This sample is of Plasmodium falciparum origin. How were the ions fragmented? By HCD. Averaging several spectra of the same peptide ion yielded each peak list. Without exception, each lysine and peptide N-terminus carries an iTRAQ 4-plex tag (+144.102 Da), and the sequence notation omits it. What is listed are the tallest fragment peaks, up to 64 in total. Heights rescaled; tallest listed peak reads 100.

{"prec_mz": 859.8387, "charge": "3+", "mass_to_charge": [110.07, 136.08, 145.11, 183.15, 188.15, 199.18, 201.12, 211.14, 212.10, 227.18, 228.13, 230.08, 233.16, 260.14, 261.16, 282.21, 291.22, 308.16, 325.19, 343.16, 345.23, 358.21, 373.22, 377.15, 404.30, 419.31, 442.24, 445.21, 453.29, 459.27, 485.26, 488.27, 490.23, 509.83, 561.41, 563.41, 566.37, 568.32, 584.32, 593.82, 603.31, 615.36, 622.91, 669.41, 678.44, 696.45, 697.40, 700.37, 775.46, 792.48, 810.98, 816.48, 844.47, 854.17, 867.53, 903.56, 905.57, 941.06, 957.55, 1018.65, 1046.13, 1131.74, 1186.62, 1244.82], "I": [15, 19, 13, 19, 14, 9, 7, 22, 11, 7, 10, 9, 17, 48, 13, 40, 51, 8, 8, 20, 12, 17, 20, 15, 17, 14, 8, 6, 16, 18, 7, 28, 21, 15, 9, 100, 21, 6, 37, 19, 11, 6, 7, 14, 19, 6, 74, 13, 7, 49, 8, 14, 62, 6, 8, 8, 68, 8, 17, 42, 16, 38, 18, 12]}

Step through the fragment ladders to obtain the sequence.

Precursor m/z 859.8387 at 3+ works out to 2576.494 Da neutral mass.

y ladder as read from the C-terminus, with water plus a proton (19.018) as the base:
y1 291.22: +272.20 = K(+144.10)
y2 563.41: +272.19 = K(+144.10)
y3 678.44: +115.03 = D
y4 792.48: +114.04 = N
y5 905.57: +113.09 = L/I
y6 1018.65: +113.08 = L/I
y7 1131.74: +113.09 = L/I
y8 1244.82: +113.08 = L/I
From the final y ion to the full peptide (MH+): 1332.68 = an unresolved gap

b ladder, read from the N-terminal end, beginning with a proton (1.007):
b1 260.14: +259.13 = D with the terminal +144.10
b2 373.22: +113.08 = L/I
b4 584.32: +211.10 = possibly N + P
b5 697.40: +113.08 = L/I
b6 844.47: +147.07 = F
b7 957.55: +113.08 = L/I
b9 1186.62: +229.07 = possibly D + N

From b 1186.62, y 1244.82 and the neutral mass: 147.07 = F

Together the steps give DL[211.10]LFL[229.07]FLLLLNDKK, with each open stretch written as its mass. Any L could be I.

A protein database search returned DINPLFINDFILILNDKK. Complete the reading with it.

211.10: NP, 211.096 by calculation
229.07: ND, 229.070 by calculation
Total: 2576.494 Da calculated, 2576.494 Da from the precursor.

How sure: almost certain
Peak annotations: intact tag = 145.11, int(PL-CO) = 183.15, int(IL-CO) = 199.18, int(PL) = 211.14, int(NP) = 212.10, int(IL) = 227.18, int(IN) = 228.13, int(ND) = 230.08, int(LF-CO) = 233.16, b1 = 260.14, int(LF) = 261.16, y2++ = 282.21, y1 = 291.22, int(INP) = 325.19, int(IND) = 343.16, a2 = 345.23, int(PLF) = 358.21, b2 = 373.22, int(NDF) = 377.15, y5++ = 453.29, a3 = 459.27, int(FIND) = 490.23, y6++ = 509.83, y2 = 563.41, y7++ = 566.37, b4 = 584.32, int(LNDK) = 615.36, y8++ = 622.91, a5 = 669.41, y3 = 678.44, y9++ = 696.45, b5 = 697.40, int(PLFIND) = 700.37, y4-NH3 = 775.46, y4 = 792.48, y11++ = 810.98, a6 = 816.48, b6 = 844.47, prec-NH3+++ = 854.17, y12++ = 867.53, y5 = 905.57, y13++ = 941.06, b7 = 957.55, y6 = 1018.65, y15++ = 1046.13, y7 = 1131.74, b9 = 1186.62, y8 = 1244.82